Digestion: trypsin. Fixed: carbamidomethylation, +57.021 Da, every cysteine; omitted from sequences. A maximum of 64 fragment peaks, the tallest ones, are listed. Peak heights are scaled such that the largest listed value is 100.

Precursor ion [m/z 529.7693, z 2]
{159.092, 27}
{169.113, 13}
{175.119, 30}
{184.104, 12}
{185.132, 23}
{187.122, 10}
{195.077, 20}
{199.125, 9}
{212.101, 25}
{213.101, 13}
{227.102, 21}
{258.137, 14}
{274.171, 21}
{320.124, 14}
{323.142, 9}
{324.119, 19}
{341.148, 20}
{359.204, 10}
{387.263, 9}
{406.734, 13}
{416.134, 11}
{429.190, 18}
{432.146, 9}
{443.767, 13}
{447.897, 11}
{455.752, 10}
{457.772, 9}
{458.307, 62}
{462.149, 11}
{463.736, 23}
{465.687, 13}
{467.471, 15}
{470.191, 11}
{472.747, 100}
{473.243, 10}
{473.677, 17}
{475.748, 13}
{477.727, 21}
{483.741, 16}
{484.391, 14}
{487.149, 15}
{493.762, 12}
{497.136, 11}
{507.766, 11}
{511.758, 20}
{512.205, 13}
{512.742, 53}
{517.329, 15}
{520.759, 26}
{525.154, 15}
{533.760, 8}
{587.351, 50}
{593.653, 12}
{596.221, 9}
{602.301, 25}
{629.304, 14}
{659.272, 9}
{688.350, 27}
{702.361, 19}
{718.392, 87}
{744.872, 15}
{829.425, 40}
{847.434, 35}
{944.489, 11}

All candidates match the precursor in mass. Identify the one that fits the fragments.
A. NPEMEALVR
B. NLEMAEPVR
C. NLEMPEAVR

Choice A, NPEMEALVR. How many b and y ions does each candidate match? 9 for A, 4 for B and 4 for C.

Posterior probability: 99%
Peak assignments:
* 175.119 = y1
* 195.077 = b2-NH3
* 212.101 = b2
* 227.102 = internal PE
* 324.119 = b3-NH3
* 341.148 = b3
* 458.307 = y4
* 472.747 = y8 2+
* 520.759 = p-H2O 2+
* 587.351 = y5
* 718.392 = y6
* 829.425 = y7-H2O
* 847.434 = y7
* 944.489 = y8